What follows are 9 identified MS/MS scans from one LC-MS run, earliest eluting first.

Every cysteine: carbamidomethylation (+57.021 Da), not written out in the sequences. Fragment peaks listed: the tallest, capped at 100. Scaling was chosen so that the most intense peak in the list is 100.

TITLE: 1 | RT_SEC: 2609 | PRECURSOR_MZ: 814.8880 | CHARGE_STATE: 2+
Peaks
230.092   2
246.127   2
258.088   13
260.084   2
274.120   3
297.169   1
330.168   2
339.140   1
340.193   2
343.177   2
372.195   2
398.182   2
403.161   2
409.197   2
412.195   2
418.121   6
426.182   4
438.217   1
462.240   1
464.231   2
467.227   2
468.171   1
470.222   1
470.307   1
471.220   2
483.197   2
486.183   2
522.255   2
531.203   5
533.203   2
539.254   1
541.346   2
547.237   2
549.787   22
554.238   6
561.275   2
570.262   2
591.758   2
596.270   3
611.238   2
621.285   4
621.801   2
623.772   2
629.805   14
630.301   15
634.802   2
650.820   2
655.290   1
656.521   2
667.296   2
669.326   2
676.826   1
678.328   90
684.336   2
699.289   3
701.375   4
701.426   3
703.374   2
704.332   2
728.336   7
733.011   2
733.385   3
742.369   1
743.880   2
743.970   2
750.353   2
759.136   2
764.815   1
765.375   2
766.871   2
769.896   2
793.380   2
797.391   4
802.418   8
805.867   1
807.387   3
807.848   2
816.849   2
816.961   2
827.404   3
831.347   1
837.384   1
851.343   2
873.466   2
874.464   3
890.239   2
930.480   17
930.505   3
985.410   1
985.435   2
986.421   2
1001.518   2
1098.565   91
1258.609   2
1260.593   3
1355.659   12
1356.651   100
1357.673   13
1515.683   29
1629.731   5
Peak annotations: 470.31 [y4] | 541.35 [y5] | 701.38 [y6] | 802.42 [y7] | 873.47 [y8] | 930.48 [y9] | 1001.52 [y10] | 1098.57 [y11] | 549.79 [y11++] | 1258.61 [y12] | 629.81 [y12++] | 1355.66 [y13] | 678.33 [y13++] | 1515.68 [y14] | 274.12 [b2] | 531.20 [b4] | 699.29 [b6] | 621.29 [y12-NH3++] | 669.33 [y13-H2O++] | 246.13 [a2] | 343.18 [a3] | 258.09 [CP internal] | 418.12 [CPC internal] | 426.18 [PCPA internal] | 554.24 [PCPAGA internal] | 630.30 [y12++ 13C]
What it could be:
1. LCPCPAGATCAVVPR (confidence 99%)
Modified residues: only the fixed ones | Molecular formula: C67H113N21O20S3 | Precursor mass error: -1.1 ppm | Precursor neutral mass: 1627.761 Da | Residues the ladder does not order: V12-R15

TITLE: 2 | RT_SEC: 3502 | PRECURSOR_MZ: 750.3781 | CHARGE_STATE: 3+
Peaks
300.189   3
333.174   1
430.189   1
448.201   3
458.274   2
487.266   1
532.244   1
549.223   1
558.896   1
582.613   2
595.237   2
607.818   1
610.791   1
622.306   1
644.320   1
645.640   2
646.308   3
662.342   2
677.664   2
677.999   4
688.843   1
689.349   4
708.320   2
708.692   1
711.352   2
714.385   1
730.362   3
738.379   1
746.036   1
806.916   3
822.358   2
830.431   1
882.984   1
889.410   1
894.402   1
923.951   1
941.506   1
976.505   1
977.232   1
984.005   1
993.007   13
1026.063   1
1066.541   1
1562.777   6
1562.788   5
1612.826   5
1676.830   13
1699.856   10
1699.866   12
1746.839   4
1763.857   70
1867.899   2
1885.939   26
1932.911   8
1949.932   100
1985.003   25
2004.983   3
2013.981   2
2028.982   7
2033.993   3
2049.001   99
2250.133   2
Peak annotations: 333.17 [y3] | 448.20 [y4] | 595.24 [y5] | 708.32 [y6] | 822.36 [y7] | 610.79 [y11++] | 688.84 [y12++] | 738.38 [y13++] | 1562.79 [y14] | 1676.83 [y15] | 1763.86 [y16] | 1949.93 [y17] | 2049.00 [y18] | 300.19 [b3] | 714.39 [b13++] | 430.19 [y4-H2O] | 644.32 [y6-CH4SO] | 1612.83 [y15-CH4SO] | 1699.86 [y16-CH4SO] | 1746.84 [y16-NH3] | 1885.94 [y17-CH4SO] | 1932.91 [y17-NH3] | 1985.00 [y18-CH4SO] | 2028.98 [b18-NH3]
What it could be:
1. TVVWSNSVRPTSLNLM[Oxidation]DEGK (confidence 99%)
Modified residues: oxidation on M16 | Molecular formula: C96H157N27O33S | Precursor mass error: -1.5 ppm | Precursor neutral mass: 2248.112 Da | Residues the ladder does not order: T1-V2, P10-L13, E18-K20

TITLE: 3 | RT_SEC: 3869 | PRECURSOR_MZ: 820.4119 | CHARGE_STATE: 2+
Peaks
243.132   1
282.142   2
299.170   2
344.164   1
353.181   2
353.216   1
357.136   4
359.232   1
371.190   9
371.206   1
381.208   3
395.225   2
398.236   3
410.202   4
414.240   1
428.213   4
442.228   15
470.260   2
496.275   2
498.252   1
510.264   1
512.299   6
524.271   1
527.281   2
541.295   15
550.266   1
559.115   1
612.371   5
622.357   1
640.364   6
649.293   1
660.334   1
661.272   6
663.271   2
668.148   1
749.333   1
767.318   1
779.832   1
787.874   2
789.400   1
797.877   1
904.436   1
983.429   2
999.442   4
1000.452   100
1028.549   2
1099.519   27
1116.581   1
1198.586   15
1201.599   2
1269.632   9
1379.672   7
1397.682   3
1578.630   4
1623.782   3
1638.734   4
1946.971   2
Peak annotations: 661.27 [y4] | 1000.45 [y7] | 1099.52 [y8] | 550.27 [y8++] | 1198.59 [y9] | 1269.63 [y10] | 1397.68 [y11] | 243.13 [b2] | 371.19 [b3] | 442.23 [b4] | 541.30 [b5] | 640.36 [b6] | 983.43 [y7-NH3] | 1379.67 [y11-H2O] | 353.18 [b3-H2O] | 524.27 [b5-NH3] | 622.36 [b6-H2O] | 612.37 [a6] | 299.17 [QAV internal] | 398.24 [QAVV internal] | 428.21 [EQAV internal]
What it could be:
1. LEQAVVPIECYYR (confidence 99%)
Modified residues: only the fixed ones | Molecular formula: C74H114N18O22S | Precursor mass error: +1.0 ppm | Precursor neutral mass: 1638.809 Da | Residues the ladder does not order: L1-E2, P7-E9, C10-R13

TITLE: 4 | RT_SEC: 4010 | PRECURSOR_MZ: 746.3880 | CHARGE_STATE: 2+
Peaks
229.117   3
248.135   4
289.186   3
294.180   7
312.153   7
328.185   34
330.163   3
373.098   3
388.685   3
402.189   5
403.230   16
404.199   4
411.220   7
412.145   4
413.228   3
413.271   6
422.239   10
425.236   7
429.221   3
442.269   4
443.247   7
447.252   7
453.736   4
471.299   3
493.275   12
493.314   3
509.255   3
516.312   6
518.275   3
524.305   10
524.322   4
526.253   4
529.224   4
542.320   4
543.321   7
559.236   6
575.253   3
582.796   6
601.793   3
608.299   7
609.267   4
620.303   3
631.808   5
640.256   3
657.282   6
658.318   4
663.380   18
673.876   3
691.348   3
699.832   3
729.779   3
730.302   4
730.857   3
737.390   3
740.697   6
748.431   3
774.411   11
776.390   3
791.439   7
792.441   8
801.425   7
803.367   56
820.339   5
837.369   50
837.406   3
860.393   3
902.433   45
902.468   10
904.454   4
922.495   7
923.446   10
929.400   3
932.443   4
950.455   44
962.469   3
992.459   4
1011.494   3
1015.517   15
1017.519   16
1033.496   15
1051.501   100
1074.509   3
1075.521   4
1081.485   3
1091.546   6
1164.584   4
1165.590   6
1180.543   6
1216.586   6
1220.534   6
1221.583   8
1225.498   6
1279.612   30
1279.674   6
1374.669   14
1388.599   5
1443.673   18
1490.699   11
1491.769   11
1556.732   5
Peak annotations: 294.18 [y2] | 422.24 [y3] | 493.28 [y4] | 608.30 [y5] | 837.37 [y7] | 950.46 [y8] | 1051.50 [y9] | 526.25 [y9++] | 1164.58 [y10] | 582.80 [y10++] | 1279.61 [y11] | 328.19 [b3] | 542.32 [b5] | 820.34 [y7-NH3] | 932.44 [y8-H2O] | 1033.50 [y9-H2O] | 524.31 [b5-H2O] | 1491.77 [parent] | 229.12 [LD internal] | 312.15 [DIT-H2O internal] | 330.16 [DIT internal] | 443.25 [LDIT internal]
What it could be:
1. VLDITLDNDAQFK (confidence 99%)
Modified residues: none | Molecular formula: C66H106N16O23 | Precursor mass error: -0.2 ppm | Precursor neutral mass: 1490.761 Da | Residues the ladder does not order: V1-L2, D7-N8, F12-K13

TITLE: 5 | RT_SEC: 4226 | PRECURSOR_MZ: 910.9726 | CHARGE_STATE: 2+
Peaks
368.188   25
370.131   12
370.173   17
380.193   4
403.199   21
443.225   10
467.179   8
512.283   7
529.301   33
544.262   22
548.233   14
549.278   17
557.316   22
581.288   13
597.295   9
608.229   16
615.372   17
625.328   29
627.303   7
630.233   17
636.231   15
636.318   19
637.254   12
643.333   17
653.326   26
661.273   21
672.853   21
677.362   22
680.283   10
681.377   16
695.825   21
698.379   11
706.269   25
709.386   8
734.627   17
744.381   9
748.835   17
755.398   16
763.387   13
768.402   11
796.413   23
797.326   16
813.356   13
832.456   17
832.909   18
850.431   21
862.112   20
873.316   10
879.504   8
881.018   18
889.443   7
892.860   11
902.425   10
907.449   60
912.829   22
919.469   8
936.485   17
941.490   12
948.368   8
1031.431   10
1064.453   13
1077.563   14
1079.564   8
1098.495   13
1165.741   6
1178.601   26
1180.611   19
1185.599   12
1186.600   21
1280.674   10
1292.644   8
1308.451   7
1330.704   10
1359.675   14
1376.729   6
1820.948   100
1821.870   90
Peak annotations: 529.30 [y5] | 763.39 [y7] | 850.43 [y8] | 907.45 [y9] | 1077.56 [y11] | 1178.60 [y12] | 1376.73 [y14] | 796.41 [y17++] | 544.26 [b7] | 643.33 [b8] | 744.38 [b9] | 1292.64 [b15] | 889.44 [y9-H2O] | 581.29 [y12-NH3++] | 370.17 [b5-H2O] | 625.33 [b8-H2O]
What it could be:
1. GTAGTGVVTGLGSSFPGDLK (confidence 90%)
Modified residues: none | Molecular formula: C79H129N21O28 | Precursor mass error: -0.5 ppm | Precursor neutral mass: 1819.931 Da | Residues the ladder does not order: G1-A3, G4-G6, G10-L11, S14-F15, P16-K20

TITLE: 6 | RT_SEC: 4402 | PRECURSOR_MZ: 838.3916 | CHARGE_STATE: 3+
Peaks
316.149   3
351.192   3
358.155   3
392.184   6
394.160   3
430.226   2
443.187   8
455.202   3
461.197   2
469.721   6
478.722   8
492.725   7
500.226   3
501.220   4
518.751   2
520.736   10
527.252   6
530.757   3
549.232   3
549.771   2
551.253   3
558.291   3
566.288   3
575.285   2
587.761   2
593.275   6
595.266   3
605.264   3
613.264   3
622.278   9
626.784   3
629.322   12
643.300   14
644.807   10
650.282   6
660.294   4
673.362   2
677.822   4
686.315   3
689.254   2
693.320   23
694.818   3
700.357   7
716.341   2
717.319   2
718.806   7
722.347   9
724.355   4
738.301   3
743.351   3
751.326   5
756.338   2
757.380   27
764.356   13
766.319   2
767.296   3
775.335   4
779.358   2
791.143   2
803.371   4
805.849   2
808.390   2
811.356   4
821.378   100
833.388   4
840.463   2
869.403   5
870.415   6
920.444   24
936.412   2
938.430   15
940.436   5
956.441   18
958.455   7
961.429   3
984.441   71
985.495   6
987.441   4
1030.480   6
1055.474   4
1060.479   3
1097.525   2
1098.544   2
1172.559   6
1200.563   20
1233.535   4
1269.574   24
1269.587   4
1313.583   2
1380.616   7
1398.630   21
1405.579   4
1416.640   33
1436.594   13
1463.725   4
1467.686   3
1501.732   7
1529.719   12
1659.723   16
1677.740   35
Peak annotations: 622.28 [y5] | 693.32 [y6] | 764.36 [y7] | 821.38 [y8] | 984.44 [y9] | 492.73 [y9++] | 1097.53 [y10] | 1313.58 [y12] | 779.36 [y14++] | 358.16 [b3] | 722.35 [b6] | 869.40 [b7] | 956.44 [b8] | 478.72 [b8++] | 527.25 [b9++] | 1200.56 [b10] | 1416.64 [b12] | 1529.72 [b13] | 430.23 [y4-CH4SO] | 605.26 [y5-NH3] | 629.32 [y6-CH4SO] | 700.36 [y7-CH4SO] | 757.38 [y8-CH4SO] | 803.37 [y8-H2O] | 920.44 [y9-CH4SO] | 938.43 [b8-H2O] | 469.72 [b8-H2O++] | 1269.59 [b11-H2O] | 1398.63 [b12-H2O] | 1501.73 [a13] | 461.20 [PFSE internal] | 500.23 [HQFS internal]
What it could be:
1. VEEVHQFSPFSEIYGAAQM[Oxidation]EAK (confidence 99%)
Modified residues: oxidation on M19 | Molecular formula: C112H165N27O37S | Precursor mass error: -2.0 ppm | Precursor neutral mass: 2512.153 Da | Residues the ladder does not order: V1-E3, V4-Q6, S11-E12, Q18-K22

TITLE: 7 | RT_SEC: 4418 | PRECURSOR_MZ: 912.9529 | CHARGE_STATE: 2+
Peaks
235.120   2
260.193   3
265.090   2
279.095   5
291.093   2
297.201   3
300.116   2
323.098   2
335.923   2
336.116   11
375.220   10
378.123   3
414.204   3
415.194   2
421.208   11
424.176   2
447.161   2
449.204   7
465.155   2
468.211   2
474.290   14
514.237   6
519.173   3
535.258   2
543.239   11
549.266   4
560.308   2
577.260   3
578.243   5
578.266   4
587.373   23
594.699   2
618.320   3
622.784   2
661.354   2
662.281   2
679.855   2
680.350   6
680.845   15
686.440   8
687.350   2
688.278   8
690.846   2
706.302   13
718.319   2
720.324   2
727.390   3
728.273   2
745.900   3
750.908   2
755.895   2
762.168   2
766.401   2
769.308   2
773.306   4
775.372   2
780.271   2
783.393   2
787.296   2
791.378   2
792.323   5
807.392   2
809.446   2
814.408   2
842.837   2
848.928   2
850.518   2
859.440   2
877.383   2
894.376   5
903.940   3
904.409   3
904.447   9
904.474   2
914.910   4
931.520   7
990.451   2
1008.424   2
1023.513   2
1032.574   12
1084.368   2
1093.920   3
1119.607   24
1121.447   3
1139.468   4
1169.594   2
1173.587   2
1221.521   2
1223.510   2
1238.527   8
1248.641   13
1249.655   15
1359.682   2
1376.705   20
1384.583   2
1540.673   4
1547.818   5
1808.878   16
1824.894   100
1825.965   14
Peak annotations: 260.19 [y2] | 375.22 [y3] | 474.29 [y4] | 587.37 [y5] | 686.44 [y6] | 931.52 [y8] | 1032.57 [y9] | 1119.61 [y10] | 560.31 [y10++] | 1248.64 [y11] | 1376.71 [y12] | 279.10 [b2] | 336.12 [b3] | 449.20 [b4] | 577.26 [b5] | 706.30 [b6] | 894.38 [b8] | 1008.42 [b9] | 1139.47 [b10] | 1238.53 [b11] | 1359.68 [y12-NH3] | 679.86 [y12-H2O++] | 680.35 [y12-NH3++] | 1121.45 [b10-H2O] | 1221.52 [b11-NH3] | 421.21 [a4] | 549.27 [a5] | 903.94 [parent-H2O++] | 904.45 [parent-NH3++] | 1824.89 [parent] | 1249.66 [y11 13C]
What it could be:
1. YDGLQESTNMVIVDIK (confidence 99%)
Modified residues: none | Molecular formula: C79H129N19O28S | Precursor mass error: -3.4 ppm | Precursor neutral mass: 1823.891 Da | Residues the ladder does not order: Y1-D2, I15-K16

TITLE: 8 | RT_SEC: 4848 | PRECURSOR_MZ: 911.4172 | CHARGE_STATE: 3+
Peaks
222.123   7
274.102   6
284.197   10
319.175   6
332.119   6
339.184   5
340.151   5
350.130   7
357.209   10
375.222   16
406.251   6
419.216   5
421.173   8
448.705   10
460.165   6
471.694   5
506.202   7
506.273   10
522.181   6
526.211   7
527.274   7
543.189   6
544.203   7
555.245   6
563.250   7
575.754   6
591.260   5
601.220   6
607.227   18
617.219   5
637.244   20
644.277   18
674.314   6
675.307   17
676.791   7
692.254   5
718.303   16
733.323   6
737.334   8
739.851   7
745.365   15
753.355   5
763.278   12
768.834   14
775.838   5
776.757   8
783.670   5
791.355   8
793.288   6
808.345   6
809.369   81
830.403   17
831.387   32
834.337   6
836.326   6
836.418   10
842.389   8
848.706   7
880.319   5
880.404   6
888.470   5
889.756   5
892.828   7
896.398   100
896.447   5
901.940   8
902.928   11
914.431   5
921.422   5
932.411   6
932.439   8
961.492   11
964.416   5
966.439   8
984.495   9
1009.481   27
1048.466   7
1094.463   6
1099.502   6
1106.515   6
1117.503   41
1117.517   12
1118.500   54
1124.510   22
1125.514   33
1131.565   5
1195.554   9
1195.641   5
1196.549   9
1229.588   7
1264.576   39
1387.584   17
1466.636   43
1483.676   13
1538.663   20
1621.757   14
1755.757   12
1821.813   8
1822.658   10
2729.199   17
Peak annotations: 375.22 [y3] | 809.37 [y7] | 896.40 [y8] | 448.71 [y8++] | 1009.48 [y9] | 1124.51 [y10] | 1195.55 [y11] | 284.20 [b3] | 527.27 [b5] | 674.31 [b6] | 830.40 [b8] | 1117.52 [b11] | 1264.58 [b12] | 1466.64 [b14] | 357.21 [y3-H2O] | 745.37 [y7-CH4SO] | 791.36 [y7-H2O] | 1094.46 [y21-H2O++] | 914.43 [b9-NH3] | 1099.50 [b11-H2O] | 274.10 [SDA internal] | 1196.55 [y11 13C]
What it could be:
1. GILQDM[Oxidation]GVTDAFSDAADLSGM[Oxidation]TEEVK (confidence 99%)
Modified residues: oxidation on M6 and oxidation on M21 | Molecular formula: C113H182N28O46S2 | Precursor mass error: +3.4 ppm | Precursor neutral mass: 2731.230 Da | Residues the ladder does not order: G1-L3, Q4-D5, G7-V8, T9-A11, S13-D14, G20-E23, E24-K26

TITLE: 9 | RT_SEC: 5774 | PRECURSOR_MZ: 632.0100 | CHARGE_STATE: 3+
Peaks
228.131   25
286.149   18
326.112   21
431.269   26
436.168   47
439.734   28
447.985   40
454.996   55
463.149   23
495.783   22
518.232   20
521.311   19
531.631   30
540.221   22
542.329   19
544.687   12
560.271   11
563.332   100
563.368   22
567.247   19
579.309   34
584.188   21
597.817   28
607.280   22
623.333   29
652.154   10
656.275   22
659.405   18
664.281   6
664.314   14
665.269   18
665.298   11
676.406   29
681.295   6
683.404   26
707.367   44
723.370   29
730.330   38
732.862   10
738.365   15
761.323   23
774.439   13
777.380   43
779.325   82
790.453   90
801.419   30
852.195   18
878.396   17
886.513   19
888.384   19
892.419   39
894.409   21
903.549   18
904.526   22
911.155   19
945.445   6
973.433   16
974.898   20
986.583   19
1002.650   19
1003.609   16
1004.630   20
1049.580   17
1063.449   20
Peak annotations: 563.33 [y4] | 676.41 [y5] | 790.45 [y6] | 903.55 [y7] | 664.31 [b6] | 779.33 [b7] | 892.42 [b8] | 286.15 [y2-NH3] | 886.51 [y7-NH3] | 518.23 [b5-H2O] | 761.32 [b7-H2O]
What it could be:
1. DPHSVQDIVLNLFLQR (confidence 90%)
Modified residues: none | Molecular formula: C85H136N24O25 | Precursor mass error: -1.4 ppm | Precursor neutral mass: 1893.008 Da | Residues the ladder does not order: D1-Q6, F13-R16

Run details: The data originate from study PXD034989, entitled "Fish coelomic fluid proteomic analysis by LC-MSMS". Digestion: trypsin. Run on timsTOF Pro.